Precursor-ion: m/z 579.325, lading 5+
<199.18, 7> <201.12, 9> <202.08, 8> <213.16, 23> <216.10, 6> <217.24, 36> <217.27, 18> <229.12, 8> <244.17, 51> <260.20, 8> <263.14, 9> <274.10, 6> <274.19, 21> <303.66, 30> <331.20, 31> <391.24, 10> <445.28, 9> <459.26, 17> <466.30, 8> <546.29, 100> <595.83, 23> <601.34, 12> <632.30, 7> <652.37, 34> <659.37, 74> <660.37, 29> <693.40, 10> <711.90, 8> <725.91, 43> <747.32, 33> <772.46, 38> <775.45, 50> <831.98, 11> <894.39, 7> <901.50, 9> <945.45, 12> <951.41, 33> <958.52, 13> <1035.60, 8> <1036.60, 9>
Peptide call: TKVNHLKNPSALFVIANSGELLSQSPK
Estimated probability: 0.99
Modifications: none | Chemical formula: C129H214N36O39 | Theoretical neutral mass: 2891.5869 Da | Intensity explained: 62% | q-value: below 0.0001 | Protein match: Siderophore ABC transporter substrate-binding protein (IGS65_003235, A0AAX1K482) | Residues: 204-230 | Observed mass: 2891.589 Da
Fragment annotation: 201.12 = int LS, 202.08 = int NS, 213.16 = int VI, 216.10 = int SQ, 244.17 = y2, 331.20 = y3, 459.26 = y4, 546.29 = y5, 595.83 = b11++, 652.37 = b12++, 659.37 = y6, 693.40 = b6, 725.91 = b13++, 772.46 = y7, 775.45 = b14++, 831.98 = b15++, 901.50 = y8, 958.52 = y9

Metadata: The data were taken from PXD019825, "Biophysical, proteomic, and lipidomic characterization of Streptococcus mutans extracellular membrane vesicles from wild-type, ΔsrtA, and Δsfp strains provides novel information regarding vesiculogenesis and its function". The specimen is from Streptococcus mutans serotype C. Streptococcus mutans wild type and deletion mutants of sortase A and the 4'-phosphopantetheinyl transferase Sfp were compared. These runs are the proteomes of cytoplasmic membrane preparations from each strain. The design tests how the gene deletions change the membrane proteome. Recorded for this sample: material: cytoplasmic membrane; medium: Terleckyj defined medium; genotype: wild type. The peptides come from proteins digested with trypsin. Acquisition instrument: Q Exactive HF.